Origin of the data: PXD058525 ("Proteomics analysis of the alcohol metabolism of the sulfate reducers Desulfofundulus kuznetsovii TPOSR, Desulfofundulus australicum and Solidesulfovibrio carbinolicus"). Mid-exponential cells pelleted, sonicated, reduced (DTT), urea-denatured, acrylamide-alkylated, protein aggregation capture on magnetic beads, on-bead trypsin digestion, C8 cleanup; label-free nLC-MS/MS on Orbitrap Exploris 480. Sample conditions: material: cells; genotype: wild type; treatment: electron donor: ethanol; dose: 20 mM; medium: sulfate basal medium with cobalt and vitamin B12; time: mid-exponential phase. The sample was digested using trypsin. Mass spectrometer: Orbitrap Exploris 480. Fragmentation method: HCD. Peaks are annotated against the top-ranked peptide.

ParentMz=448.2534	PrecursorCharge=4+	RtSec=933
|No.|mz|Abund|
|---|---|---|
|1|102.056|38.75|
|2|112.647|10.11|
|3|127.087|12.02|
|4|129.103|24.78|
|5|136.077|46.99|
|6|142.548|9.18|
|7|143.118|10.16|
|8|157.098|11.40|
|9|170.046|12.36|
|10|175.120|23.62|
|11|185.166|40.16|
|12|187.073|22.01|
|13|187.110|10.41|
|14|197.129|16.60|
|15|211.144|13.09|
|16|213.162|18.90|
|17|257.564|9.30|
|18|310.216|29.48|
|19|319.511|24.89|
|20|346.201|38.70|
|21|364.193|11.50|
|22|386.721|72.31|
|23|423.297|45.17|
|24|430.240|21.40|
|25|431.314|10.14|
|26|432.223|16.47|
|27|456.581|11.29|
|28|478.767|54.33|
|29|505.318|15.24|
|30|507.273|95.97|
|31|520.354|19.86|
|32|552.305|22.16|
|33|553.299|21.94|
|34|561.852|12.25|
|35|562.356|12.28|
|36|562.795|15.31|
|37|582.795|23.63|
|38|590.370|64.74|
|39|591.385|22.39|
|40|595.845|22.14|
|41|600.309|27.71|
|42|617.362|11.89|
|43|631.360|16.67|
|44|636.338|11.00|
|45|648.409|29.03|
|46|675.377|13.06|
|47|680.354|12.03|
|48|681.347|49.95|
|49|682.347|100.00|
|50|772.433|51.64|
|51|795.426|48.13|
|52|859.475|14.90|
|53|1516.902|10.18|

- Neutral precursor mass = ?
  1788.984 Da, calculated as (m/z − 1.00728) × 4.

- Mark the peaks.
  y(1) +R	175.120
y(3) +KK	431.314
y(5) +ED	675.377
y(6) +P	772.433
y(6)^2	386.721
y(7) +S	859.475
y(7)^2	430.240
y(8)^2 +P	478.767
y(8)^3	319.511
y(9)^2 +G	507.273
y(11)^2 +GE	600.309
b(2) +LP	211.144
b(3) +V	310.216
b(4) +L	423.297
b(5) +P	520.354
b(6) +A	591.385
b(7) +G	648.409
y(10)-18^2	562.795
VL-28 internal	185.166
GE internal	187.073
PV internal	197.129
VL internal	213.162
immonium E	102.056

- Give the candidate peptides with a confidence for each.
  LPVLPAGEGPSPEDKKR
Est. probability: 0.98